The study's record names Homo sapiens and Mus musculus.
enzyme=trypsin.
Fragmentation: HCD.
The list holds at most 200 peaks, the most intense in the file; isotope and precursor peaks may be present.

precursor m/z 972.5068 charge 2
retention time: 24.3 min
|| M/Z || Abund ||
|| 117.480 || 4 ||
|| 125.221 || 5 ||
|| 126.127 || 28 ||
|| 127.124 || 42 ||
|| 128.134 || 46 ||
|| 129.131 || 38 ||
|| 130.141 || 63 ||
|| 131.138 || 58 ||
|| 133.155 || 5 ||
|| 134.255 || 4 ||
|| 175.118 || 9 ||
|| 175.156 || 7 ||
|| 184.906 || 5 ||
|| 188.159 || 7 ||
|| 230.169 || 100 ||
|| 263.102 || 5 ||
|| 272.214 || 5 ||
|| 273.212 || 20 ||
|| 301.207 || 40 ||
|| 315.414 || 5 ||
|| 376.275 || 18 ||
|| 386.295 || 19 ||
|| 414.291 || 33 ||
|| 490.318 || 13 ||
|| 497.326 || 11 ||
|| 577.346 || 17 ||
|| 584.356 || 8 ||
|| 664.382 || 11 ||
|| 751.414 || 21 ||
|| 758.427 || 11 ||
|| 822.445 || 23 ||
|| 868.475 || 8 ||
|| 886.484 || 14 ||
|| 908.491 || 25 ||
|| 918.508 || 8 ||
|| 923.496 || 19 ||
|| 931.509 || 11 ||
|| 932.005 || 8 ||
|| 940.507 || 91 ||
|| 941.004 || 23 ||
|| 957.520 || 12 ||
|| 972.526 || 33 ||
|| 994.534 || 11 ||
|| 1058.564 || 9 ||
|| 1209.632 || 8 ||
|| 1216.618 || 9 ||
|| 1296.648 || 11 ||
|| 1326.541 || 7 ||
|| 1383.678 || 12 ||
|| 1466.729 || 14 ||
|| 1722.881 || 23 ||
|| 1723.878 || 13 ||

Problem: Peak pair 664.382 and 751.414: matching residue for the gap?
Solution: The observed gap, 87.032, agrees with the residue mass of serine (S), 87.032.

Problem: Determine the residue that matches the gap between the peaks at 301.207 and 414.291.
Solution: The step is 113.084; leucine or isoleucine (L/I) has residue mass 113.084 and matches it.

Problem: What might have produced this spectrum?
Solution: (tmt)-ALM(ox)SSSQATASSSNK(tmt), probability 99%

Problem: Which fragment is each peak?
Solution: 376.275 (y1), 490.318 (y2), 577.346 (y3), 664.382 (y4), 751.414 (y5), 822.445 (y6), 923.496 (y7), 994.534 (y8), 1209.632 (y10), 1296.648 (y11), 1383.678 (y12), 301.207 (b1), 414.291 (b2), 1466.729 (y13-CH4SO), 497.326 (b3-CH4SO), 584.356 (b4-CH4SO), 758.427 (b6-CH4SO), 886.484 (b7-CH4SO), 957.520 (b8-CH4SO), 1058.564 (b9-CH4SO), 273.212 (a1), 386.295 (a2), 940.507 (p-CH4SO²⁺), 230.169 (cleaved tag), 126.127 (reporter), 127.124 (reporter), 128.134 (reporter), 129.131 (reporter), 130.141 (reporter), 131.138 (reporter), 941.004 (p-CH4SO²⁺ isotope)

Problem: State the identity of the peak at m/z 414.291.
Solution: Peak at m/z 414.291, assigned b2: the first 2 residues (AL), charge 1+.

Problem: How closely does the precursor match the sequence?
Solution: -2.3 ppm, based on a calculated m/z of 972.5091.

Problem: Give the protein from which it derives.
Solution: Proteasome adapter and scaffold protein ECM29 (Ecpas, Q6PDI5, Mus musculus), residues 627 to 641.

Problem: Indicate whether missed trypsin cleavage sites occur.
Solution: No missed cleavages.